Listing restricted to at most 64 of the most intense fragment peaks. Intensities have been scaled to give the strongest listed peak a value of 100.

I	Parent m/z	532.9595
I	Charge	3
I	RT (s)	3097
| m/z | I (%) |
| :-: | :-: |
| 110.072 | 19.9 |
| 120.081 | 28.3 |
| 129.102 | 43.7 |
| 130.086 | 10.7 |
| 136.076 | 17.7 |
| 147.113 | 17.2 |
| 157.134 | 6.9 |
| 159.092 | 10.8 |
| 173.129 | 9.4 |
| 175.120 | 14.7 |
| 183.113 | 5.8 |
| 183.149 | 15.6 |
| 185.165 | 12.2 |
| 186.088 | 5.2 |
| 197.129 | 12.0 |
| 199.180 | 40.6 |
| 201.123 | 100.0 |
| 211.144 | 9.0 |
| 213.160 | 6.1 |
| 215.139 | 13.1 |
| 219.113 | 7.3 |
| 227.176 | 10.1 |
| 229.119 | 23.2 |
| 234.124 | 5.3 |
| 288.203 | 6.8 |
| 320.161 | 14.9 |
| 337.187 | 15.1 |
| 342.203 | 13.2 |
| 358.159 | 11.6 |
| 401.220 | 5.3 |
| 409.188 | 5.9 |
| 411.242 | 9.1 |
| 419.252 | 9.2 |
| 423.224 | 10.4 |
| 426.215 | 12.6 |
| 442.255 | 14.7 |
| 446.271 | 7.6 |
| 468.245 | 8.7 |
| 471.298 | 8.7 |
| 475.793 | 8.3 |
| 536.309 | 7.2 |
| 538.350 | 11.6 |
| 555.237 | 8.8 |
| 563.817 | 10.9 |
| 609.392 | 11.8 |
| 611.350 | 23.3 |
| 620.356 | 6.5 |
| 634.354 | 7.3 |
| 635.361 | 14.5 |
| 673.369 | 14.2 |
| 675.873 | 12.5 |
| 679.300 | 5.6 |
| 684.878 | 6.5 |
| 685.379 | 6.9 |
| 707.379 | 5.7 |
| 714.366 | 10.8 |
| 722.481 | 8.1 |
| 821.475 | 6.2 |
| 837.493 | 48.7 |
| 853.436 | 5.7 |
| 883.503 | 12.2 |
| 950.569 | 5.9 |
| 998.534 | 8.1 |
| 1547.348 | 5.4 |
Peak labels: y1 +K 147.113, y3 +FE 423.224, y4 +I 536.309, y5 +H 673.369, y5++ 337.187, y7 +PI 883.503, y7++ 442.255, y8 +D 998.534, y9++ +K 563.817, y10++ +I 620.356, y11++ +E 684.878, b2 +DI 229.119, b3 +E 358.159, b6 +IKD 714.366, y1-H2O 129.102, y1-NH3 130.086, y10-H2O++ 611.350, y11-H2O++ 675.873, a2 201.123, internal PI-CO 183.149, internal PI 211.144, imm. H 110.072, imm. F 120.081, y11++ iso1 685.379
Best candidate: DIEIKDPIHIFEK [99%]
Mods: none
Monoisotopic mass: 1595.8559 Da
Bond coverage: 9 of 12
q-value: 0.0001
Protein: pyridoxal 5'-phosphate synthase (PSYICH_LOCUS111, A0A9P0CEM5)
Protein positions: 32-44
Taxon: Psylliodes chrysocephalus
Neutral mass: 1595.857 Da
Residues whose order the peaks leave open: D1-I2, P7-I8, F11-E12

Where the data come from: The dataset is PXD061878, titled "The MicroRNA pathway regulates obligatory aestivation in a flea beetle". In terms of species, the sample is from Psylliodes chrysocephalus. Experimental condition: material: whole body, adult females (pool of 4). Protease: trypsin. Spectra were acquired by HCD fragmentation; the instrument was Q Exactive.